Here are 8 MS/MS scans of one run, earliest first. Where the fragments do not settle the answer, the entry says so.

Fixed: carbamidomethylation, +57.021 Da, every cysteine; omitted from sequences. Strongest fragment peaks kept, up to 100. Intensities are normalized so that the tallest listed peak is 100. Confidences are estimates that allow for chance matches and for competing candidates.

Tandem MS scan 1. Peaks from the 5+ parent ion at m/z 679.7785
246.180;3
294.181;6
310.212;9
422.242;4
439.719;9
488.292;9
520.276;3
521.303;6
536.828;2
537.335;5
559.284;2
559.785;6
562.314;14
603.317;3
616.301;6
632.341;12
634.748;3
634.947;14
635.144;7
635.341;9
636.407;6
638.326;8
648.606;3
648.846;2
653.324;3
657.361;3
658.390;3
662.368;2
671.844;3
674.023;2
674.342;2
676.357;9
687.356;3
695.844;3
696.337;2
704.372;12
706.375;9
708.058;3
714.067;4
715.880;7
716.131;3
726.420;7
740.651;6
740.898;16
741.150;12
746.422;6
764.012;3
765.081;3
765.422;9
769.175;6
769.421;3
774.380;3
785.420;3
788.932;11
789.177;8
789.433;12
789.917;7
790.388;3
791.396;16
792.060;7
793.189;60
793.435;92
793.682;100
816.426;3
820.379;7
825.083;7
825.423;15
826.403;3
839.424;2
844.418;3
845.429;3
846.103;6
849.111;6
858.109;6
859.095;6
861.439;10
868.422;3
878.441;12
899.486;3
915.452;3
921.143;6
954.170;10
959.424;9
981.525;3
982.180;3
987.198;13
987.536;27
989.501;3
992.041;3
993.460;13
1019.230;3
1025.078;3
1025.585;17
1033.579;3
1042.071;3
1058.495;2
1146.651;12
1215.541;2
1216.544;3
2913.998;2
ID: PKPLVVQVPTFARRSNVLTGLQDSSTDNRAK
Estimated probability: 0.90
Modified residues: none | Formula: C147H248N46O46 | Calculated monoisotopic mass: 3393.8481 Da | Intensity explained: 16% | Backbone bonds with an ion: 11 of 30 | Protein's organism: Homo sapiens
Assigned peaks: 987.536 y27+++ isotope, 791.396 y7, 987.198 y27+++, 993.460 y9, 878.441 y8, 704.372 y6, 954.170 y26+++, 488.292 y4, 439.719 y8++, 921.143 y25+++, 634.748 y29^5, 774.380 y7-NH3, 845.429 y23+++, 603.317 y5

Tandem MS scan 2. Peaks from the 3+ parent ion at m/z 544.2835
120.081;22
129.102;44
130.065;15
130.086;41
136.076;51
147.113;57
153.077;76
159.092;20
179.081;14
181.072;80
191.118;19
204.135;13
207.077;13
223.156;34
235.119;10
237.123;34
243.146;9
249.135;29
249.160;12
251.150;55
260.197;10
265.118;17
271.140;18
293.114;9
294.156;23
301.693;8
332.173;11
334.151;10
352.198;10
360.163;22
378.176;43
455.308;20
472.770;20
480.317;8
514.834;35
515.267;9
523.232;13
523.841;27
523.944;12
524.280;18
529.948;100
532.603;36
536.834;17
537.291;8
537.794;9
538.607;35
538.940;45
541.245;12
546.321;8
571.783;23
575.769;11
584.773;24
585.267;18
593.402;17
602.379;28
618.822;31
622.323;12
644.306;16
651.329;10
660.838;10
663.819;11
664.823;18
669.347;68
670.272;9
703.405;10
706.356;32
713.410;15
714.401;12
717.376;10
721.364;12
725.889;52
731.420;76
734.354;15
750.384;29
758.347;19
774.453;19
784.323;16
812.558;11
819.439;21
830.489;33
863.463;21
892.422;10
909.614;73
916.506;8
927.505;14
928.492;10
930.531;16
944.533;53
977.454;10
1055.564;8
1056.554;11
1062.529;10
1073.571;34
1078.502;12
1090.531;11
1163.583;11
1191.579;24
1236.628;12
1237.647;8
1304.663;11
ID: [+43.0058]-HLTYENVERWLK
Estimated probability: 0.99
Modified residues: carbamylation on the N-terminus | Formula: C74H111N21O21 | Calculated monoisotopic mass: 1629.8263 Da | Intensity explained: 48% | Backbone bonds with an ion: 10 of 11
Assigned peaks: 181.072 b1, 153.077 a1, 731.420 y5, 669.347 y10++, 147.113 y1, 944.533 y7, 725.889 y11++, 136.076 immonium Y, 538.940 p-NH3+++ isotope, 129.102 y1-H2O, 130.086 y1-NH3, 538.607 p-NH3+++, 1073.571 y8, 237.123 int(TY-CO), 830.489 y6, 618.822 y9++, 602.379 y4, 584.773 b9-NH3++, 294.156 b2, 159.092 immonium W, 472.770 y7++, 265.118 int(TY), 784.323 b6-NH3, 734.354 b11-NH3++, 713.410 y5-H2O, 927.505 y7-NH3, 714.401 y5-NH3, 1236.628 y9, 1056.554 y8-NH3, 717.376 y11-NH3++, 660.838 y10-NH3++, 260.197 y2, 537.794 y8++ isotope, 293.114 int(YE), 537.291 y8++, 1055.564 y8-H2O, 301.693 y4++

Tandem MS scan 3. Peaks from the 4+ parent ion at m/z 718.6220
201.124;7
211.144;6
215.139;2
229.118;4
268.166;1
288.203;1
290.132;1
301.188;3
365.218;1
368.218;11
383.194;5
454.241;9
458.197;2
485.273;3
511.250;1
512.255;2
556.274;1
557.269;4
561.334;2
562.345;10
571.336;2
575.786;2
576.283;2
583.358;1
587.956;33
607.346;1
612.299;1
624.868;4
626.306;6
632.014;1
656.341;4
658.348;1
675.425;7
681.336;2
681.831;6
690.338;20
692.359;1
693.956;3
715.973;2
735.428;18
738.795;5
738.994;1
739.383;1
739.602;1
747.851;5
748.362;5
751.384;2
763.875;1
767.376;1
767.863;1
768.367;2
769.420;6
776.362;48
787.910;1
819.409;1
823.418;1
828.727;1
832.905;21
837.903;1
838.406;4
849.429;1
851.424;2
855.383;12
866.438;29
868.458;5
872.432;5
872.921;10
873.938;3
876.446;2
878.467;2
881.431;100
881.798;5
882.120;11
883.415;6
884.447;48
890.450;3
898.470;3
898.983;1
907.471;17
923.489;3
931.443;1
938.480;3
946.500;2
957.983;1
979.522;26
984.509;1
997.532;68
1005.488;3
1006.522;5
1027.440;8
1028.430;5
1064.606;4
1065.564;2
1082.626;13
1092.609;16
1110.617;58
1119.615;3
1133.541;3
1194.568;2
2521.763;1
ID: EVVVRADDLLPLGDQTQDGDFGSRLR
Estimated probability: 0.99
Modified residues: none | Formula: C122H199N37O43 | Calculated monoisotopic mass: 2870.4522 Da | Intensity explained: 77% | Backbone bonds with an ion: 15 of 25 | Protein's organism: Homo sapiens
Assigned peaks: 881.431 y16++, 997.532 b9, 1110.617 b10, 884.447 b8, 776.362 y14++, 587.956 y16+++, 866.438 b8-H2O, 979.522 b9-H2O, 832.905 y15++, 690.338 y12++, 735.428 y6, 907.471 y8, 1092.609 b10-H2O, 1082.626 a10, 368.218 y6++, 872.921 y16-NH3++, 454.241 y8++, 201.124 a2, 626.306 y11++, 211.144 int(LP), 681.831 y12-NH3++, 769.420 b7, 747.851 y13++, 383.194 int(PLGD), 872.432 y16-H2O++, 229.118 b2, 1133.541 y10-NH3, 890.450 y8-NH3, 458.197 int(RADD), 681.336 y12-H2O++, 576.283 y10++ isotope, 571.336 y5-NH3, 575.786 y10++, 288.203 y2, 268.166 int(PLG), 511.250 int(PLGDQ), 612.299 int(PLGDQT), 583.358 b5

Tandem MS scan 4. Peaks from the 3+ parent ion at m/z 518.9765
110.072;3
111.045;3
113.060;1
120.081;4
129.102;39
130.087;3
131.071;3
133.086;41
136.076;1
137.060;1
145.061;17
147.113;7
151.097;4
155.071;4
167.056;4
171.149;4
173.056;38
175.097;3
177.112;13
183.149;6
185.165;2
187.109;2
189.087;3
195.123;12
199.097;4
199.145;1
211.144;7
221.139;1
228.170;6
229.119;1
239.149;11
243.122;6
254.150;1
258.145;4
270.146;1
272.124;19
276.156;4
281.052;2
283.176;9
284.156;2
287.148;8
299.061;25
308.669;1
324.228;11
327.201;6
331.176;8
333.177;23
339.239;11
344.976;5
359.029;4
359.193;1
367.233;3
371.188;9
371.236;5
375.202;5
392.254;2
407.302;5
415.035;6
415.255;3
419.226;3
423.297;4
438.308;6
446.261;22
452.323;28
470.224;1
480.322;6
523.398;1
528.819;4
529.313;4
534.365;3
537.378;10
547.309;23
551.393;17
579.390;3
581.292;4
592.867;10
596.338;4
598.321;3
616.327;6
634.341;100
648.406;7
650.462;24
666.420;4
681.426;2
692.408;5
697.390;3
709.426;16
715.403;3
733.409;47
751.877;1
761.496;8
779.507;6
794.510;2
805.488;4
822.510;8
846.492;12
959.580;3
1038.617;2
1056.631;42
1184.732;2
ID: [+43.0058]-EVVKPLLVSTLGEK
Estimated probability: 0.99
Modified residues: carbamylation on the N-terminus | Formula: C70H123N17O22 | Calculated monoisotopic mass: 1553.9029 Da | Intensity explained: 63% | Backbone bonds with an ion: 13 of 13 | Protein's organism: Homo sapiens
Assigned peaks: 634.341 y6, 733.409 y7, 1056.631 y10, 129.102 y1-H2O, 173.056 b1, 452.323 int(KPLL), 547.309 y5, 333.177 y3, 446.261 y4, 272.124 b2, 145.061 a1, 709.426 b6, 846.492 y8, 324.228 int(PLL), 339.239 int(KPL), 592.867 y11++, 371.188 b3, 822.510 b7, 211.144 int(PL), 147.113 y1, 616.327 y6-H2O, 438.308 int(VKPL), 183.149 int(PL-CO), 228.170 int(VK), 258.145 y2-H2O, 805.488 b7-NH3, 423.297 int(PLLV), 528.819 y10++, 276.156 y2, 596.338 b5, 171.149 int(VV-CO), 715.403 y7-H2O, 130.087 y1-NH3, 189.087 int(ST), 959.580 y9, 1184.732 y11, 794.510 a7, 681.426 a6, 1038.617 y10-H2O, 187.109 int(VS), 308.669 y6-H2O++, 199.145 int(VV), 359.193 int(STLG)

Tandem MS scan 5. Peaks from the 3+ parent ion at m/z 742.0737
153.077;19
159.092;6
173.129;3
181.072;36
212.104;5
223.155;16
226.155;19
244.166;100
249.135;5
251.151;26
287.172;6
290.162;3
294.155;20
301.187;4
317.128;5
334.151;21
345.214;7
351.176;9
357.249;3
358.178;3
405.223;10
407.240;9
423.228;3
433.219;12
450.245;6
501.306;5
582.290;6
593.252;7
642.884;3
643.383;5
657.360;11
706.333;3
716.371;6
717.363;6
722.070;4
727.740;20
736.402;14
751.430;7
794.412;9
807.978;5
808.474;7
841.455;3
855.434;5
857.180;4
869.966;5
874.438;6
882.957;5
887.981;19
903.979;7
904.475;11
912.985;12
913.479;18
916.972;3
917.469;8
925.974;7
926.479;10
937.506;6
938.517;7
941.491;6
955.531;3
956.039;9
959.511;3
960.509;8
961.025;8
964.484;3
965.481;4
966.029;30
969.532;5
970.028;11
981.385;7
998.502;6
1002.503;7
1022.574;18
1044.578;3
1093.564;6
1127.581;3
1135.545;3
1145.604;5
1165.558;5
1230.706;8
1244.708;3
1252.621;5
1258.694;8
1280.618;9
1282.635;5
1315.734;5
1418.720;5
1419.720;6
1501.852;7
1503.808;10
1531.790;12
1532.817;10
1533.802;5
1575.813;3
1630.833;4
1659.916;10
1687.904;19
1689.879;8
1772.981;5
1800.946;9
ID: [+43.0058]-HLGVCISVANNRLFVGSIPK
Estimated probability: 0.50
Could also be: [+43.0058]-HIGVCISVANNRLFVGSIPK, 0.50
I/L variants: identical fragment masses.
Assigned peaks under the best match: 244.166 y2, 181.072 b1, 966.029 y18++, 251.151 y5++, 294.155 b2, 153.077 a1, 226.155 y2-H2O, 887.981 y16++, 1022.574 y19++, 736.402 p-NH3+++, 926.479 b17-NH3++ isotope, 351.176 b3, 751.430 y14++, 925.974 b17-NH3++, 1501.852 y14, 808.474 y15++ isotope, 937.506 y17++, 450.245 b4, 807.978 y15++, 1315.734 y12, 317.128 int(GVC), 501.306 y5, 357.249 y3, 1244.708 y11

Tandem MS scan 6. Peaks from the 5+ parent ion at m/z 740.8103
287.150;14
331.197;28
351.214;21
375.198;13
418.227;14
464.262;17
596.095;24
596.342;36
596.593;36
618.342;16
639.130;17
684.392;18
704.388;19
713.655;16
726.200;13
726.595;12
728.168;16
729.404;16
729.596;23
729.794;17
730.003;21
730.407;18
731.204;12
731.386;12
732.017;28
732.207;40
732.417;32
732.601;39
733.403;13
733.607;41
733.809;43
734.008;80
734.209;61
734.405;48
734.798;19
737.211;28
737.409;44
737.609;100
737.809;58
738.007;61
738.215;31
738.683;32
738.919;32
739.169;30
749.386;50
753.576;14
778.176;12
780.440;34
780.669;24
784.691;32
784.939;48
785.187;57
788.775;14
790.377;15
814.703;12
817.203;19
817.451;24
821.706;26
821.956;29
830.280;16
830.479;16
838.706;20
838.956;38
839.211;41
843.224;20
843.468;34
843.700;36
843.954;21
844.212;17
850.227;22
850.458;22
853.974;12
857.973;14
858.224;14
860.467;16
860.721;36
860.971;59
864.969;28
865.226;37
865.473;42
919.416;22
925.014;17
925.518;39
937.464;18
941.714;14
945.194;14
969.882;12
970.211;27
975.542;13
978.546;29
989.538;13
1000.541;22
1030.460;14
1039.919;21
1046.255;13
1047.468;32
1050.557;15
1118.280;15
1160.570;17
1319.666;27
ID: FRIRQPEMIPRINAELLFRPTALSTPSFSSPK
Estimated probability: 0.90
Modified residues: none | Formula: C168H271N47O45S | Calculated monoisotopic mass: 3699.0083 Da | Intensity explained: 22% | Backbone bonds with an ion: 9 of 31 | Protein's organism: Homo sapiens
Assigned peaks: 737.609 p-NH3^5 isotope, 738.007 p-NH3^5 3rd isotope, 737.809 p-NH3^5 2nd isotope, 749.386 y7, 737.409 p-NH3^5, 331.197 y3, 737.211 p-H2O^5, 817.451 b13-H2O++, 1000.541 y27+++, 351.214 b5++, 704.388 b11-NH3++, 937.464 y9, 684.392 b5-NH3, 925.014 y17++, 464.262 b7++, 1050.557 y10, 418.227 y4, 287.150 b2-NH3, 989.538 y18++, 375.198 y7++

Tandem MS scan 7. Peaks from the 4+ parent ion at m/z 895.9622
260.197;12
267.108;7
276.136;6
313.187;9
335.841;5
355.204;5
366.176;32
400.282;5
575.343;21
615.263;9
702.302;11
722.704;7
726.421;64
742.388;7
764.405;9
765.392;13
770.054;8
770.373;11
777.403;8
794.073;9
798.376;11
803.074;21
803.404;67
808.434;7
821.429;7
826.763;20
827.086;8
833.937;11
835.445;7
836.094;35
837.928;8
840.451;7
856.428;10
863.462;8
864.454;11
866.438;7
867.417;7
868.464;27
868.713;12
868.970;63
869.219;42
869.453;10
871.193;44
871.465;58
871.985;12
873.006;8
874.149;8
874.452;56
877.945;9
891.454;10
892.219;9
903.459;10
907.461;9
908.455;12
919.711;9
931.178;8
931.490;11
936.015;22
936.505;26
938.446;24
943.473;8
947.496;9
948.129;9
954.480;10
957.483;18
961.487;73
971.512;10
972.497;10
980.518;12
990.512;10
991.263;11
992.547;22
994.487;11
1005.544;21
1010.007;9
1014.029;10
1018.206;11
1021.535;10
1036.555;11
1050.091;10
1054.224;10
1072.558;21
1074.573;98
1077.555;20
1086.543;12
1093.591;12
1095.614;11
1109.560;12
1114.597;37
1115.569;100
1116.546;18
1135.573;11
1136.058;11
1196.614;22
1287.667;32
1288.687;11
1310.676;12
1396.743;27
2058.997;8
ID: VHEYNVLLETLSRTEEIHENVISPSDLSDIK picked at isotope +1
Estimated probability: 0.80
Could also be: VHEYNVLLETLSRTEEIHEN[+0.9840]VISPSDLSDIK, 0.05
The extra dalton could be deamidation or an isotope peak.
Protein's organism: Homo sapiens
Assigned peaks under the best match: 1074.573 y10, 961.487 y9, 803.404 b20+++ isotope, 874.452 y8, 836.094 b21+++, 366.176 b3, 1287.667 y12, 803.074 b20+++, 575.343 y5, 957.483 b16++, 260.197 y2, 833.937 y15++, 1014.029 b17++, 954.480 y17-NH3++, 891.454 p-NH3++++, 615.263 int(PSDLSD), 943.473 y9-H2O, 777.403 y7

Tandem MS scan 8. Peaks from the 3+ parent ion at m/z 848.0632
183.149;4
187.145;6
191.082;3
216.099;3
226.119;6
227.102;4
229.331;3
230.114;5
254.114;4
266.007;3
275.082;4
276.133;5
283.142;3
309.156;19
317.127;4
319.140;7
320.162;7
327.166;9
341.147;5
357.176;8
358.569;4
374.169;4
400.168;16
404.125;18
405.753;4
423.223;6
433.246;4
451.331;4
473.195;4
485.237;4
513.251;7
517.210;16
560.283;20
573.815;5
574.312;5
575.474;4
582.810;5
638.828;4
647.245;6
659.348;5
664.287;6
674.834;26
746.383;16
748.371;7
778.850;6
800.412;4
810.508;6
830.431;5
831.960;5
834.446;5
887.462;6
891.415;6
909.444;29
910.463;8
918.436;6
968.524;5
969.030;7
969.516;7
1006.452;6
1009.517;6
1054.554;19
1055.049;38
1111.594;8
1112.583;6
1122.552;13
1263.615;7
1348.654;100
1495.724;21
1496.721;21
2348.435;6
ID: [+43.0058]-ICTICNELFPENVYSVHFEK
Estimated probability: 0.99
Modified residues: carbamylation on the N-terminus | Formula: C113H168N28O35S2 | Calculated monoisotopic mass: 2541.1668 Da | Intensity explained: 53% | Backbone bonds with an ion: 10 of 19 | Protein's organism: Homo sapiens
Assigned peaks: 1348.654 y11, 909.444 y7, 674.834 y11++, 1496.721 y12 isotope, 1495.724 y12, 560.283 y4, 404.125 int(CNE), 746.383 y6, 400.168 b3-H2O, 517.210 int(ICNE), 1122.552 y9, 357.176 int(NEL), 513.251 b4-H2O, 748.371 y12++, 1006.452 y16++, 423.223 y3, 659.348 y5, 341.147 int(PEN), 275.082 int(CN), 317.127 b2, 374.169 int(FPE), 227.102 int(PE)

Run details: The sample is from Homo sapiens. Recorded for this sample: strain: U2OS; treatment: untreated; time: 0 h; extract: His10-SUMO-2 conjugate purification (denaturing). The peptides come from proteins digested with trypsin. Fragmentation was done with HCD.